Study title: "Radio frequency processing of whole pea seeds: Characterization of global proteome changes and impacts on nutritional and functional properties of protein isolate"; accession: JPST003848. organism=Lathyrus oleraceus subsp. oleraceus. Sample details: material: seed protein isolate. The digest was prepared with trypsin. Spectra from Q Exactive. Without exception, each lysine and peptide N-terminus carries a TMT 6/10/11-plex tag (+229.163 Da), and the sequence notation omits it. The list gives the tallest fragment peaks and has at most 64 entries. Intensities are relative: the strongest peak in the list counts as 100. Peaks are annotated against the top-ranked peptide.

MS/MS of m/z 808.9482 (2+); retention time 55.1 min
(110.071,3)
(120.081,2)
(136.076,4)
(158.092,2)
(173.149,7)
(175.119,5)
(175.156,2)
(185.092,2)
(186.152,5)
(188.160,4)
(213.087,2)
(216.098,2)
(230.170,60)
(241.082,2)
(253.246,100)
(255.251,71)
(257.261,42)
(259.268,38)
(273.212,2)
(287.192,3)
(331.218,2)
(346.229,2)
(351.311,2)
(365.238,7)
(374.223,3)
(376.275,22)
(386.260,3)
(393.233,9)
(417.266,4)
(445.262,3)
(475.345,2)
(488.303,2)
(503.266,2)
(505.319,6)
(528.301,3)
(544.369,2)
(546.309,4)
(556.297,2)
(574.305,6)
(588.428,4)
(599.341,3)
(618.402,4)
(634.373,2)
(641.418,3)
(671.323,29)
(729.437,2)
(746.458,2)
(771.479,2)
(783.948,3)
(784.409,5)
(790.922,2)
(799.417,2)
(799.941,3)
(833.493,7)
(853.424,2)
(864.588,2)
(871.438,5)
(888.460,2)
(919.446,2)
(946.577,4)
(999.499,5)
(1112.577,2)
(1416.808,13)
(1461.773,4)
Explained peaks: 230.170 is cleaved tag | 671.323 is b3 | 376.275 is y1 | 393.233 is b1 | 365.238 is a1 | 833.493 is y5 | 505.319 is y2 | 999.499 is b6 | 784.409 is b4 | 871.438 is b5 | 946.577 is y6 | 618.402 is y3 | 136.076 is Imm-Y | 528.301 is a2 | 799.941 is precursor-18^2 | 556.297 is b2 | 1112.577 is b7 | 729.437 is y4-17 | 746.458 is y4 | 853.424 is b5-18
Sequence: YYDISQIEK - 99%
Chemical formula: C69[13C]8H119N13[15N]2O22
Intensity explained: 33%
Backbone bonds with an ion: 8 of 8
Source protein: COP9 signalosome complex subunit 4 (KIW84_074812, A0A9D4VTR6)
Residues: 200-208
Protein's organism: Pisum sativum
Residues the ladder does not order: none